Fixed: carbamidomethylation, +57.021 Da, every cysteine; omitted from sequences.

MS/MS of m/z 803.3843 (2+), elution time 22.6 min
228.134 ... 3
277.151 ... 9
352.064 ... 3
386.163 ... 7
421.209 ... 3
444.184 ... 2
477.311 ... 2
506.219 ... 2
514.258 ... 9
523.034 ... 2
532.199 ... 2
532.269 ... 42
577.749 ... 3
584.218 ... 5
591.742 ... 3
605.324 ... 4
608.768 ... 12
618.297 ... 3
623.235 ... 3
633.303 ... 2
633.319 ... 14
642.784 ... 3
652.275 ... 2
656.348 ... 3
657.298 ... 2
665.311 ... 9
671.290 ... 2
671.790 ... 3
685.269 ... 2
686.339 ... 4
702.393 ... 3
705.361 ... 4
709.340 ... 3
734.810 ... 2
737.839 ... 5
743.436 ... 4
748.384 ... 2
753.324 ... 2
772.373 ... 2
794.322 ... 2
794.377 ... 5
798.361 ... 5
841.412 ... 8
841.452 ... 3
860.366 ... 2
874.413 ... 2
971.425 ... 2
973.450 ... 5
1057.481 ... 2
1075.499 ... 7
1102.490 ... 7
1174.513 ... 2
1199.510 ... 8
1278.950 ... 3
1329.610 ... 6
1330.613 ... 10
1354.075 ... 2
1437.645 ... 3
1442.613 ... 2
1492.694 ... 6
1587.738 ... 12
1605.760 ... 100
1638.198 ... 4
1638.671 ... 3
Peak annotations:
* 277.151 = b(2)
* 386.163 = internal PSGGS
* 421.209 = y(9) 2+
* 514.258 = y(6)-H2O
* 532.269 = y(6)
* 605.324 = b(5)
* 608.768 = y(12) 2+
* 633.319 = y(7)
* 665.311 = y(13) 2+
* 686.339 = y(8)-H2O
* 737.839 = y(14)-H2O 2+
* 794.377 = precursor-H2O 2+
* 841.412 = y(9)
* 973.450 = b(8)
* 1057.481 = b(9)-NH3
* 1102.490 = y(11)
* 1199.510 = y(12)-NH3
* 1329.610 = y(13)
* 1442.613 = b(14)-NH3
* 1492.694 = y(14)
* 1605.760 = precursor
Sequence: LYINTCHATPSGGSK
Conf.: firm
Mods: only the fixed ones; Elemental formula: C68H108N20O23S; Error: -4.8 ppm; Explained intensity: 66%; Backbone bonds with an ion: 8 of 14; Measured neutral mass: 1604.754 Da; Residues the ladder does not order: H7-A8, P10-K15

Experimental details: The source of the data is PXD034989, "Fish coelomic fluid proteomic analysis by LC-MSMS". Cleavage enzyme: trypsin. Instrument = timsTOF Pro.